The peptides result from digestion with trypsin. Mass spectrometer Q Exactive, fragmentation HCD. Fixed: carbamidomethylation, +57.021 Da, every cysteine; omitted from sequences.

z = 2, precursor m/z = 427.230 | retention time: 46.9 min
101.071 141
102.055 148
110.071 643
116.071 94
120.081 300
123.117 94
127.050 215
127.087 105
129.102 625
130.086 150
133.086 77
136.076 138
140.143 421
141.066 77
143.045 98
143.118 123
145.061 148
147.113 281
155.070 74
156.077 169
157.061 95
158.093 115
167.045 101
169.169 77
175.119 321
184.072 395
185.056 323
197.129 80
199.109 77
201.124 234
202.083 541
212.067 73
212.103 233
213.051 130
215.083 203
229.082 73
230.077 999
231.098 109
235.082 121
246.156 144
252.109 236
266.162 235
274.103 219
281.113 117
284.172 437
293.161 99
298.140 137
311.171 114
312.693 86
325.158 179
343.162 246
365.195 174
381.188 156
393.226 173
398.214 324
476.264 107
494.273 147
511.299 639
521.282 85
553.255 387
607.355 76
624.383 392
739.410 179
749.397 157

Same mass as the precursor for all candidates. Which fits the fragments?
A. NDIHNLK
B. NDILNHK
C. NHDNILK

The answer is B.

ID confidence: 99%
Ions assigned: [(147.11, "y1"), (284.17, "y2"), (398.21, "y3"), (511.30, "y4"), (624.38, "y5"), (312.69, "y5^2+"), (739.41, "y6"), (230.08, "b2"), (343.16, "b3"), (129.10, "y1-H2O"), (130.09, "y1-NH3"), (266.16, "y2-H2O"), (381.19, "y3-NH3"), (494.27, "y4-NH3"), (607.36, "y5-NH3"), (212.07, "b2-H2O"), (213.05, "b2-NH3"), (202.08, "a2"), (252.11, "internal-NH"), (365.20, "internal-LNH"), (110.07, "imm. H")]